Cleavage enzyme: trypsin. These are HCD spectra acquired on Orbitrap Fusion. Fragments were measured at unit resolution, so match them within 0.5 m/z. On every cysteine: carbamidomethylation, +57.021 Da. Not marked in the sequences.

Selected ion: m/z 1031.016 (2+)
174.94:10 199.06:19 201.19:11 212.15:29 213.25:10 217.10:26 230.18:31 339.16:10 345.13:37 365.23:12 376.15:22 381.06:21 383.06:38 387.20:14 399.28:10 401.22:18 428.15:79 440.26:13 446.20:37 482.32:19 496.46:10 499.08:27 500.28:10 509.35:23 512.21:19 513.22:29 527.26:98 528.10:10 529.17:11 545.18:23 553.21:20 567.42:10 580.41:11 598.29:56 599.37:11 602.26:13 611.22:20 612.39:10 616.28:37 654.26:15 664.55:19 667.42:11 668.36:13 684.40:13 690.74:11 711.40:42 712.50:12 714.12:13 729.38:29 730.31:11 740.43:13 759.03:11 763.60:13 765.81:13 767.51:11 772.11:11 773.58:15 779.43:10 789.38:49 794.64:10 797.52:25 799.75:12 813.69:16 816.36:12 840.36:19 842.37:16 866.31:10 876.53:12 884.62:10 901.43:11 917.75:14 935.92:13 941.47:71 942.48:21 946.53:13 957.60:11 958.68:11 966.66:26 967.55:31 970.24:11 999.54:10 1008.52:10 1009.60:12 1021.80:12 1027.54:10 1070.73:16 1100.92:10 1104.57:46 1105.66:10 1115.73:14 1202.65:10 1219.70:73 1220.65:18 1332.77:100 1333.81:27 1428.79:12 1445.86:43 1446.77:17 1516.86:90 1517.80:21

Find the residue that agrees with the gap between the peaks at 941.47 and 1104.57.
The difference is 163.10, which corresponds to tyrosine (Y), residue mass 163.06.

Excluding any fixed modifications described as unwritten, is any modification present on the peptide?
None.

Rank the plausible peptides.
SEQTVAIIDYGSGNLHSAAK (prob. 0.99)

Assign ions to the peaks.
y13	1332.77
b5-H2O	527.26
y15	1516.86
b4-H2O	428.15
y12	1219.70
y10	941.47
b6-H2O	598.29
y11	1104.57
y14	1445.86
b7-H2O	711.40
b3	345.13
b6	616.28
b4	446.20
y5	513.22
b7	729.38
y13 iso1	1333.81
b2	217.10
y8	797.52
b5	545.18
y4	376.15
y15 iso1	1517.80
y10 iso1	942.48
b2-H2O	199.06
y12 iso1	1220.65
y14 iso1	1446.77
b8	842.37
y7	740.43
b7-H2O iso1	712.50
y15++	759.03
b7 iso1	730.31
b9	957.60
y11 iso1	1105.66
b5-H2O iso1	528.10
y8-H2O	779.43
y9	884.62

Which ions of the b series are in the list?
b2, b3, b4, b5, b6, b7, b8 and b9.

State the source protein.
Imidazole glycerol phosphate synthase subunit HisH (hisH, A0A2N9ARJ9), residues 169 to 188.

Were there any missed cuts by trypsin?
Missed sites: 0.

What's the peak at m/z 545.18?
m/z 545.18 is assigned as b5, that is, the first 5 residues (SEQTV), charge 1+.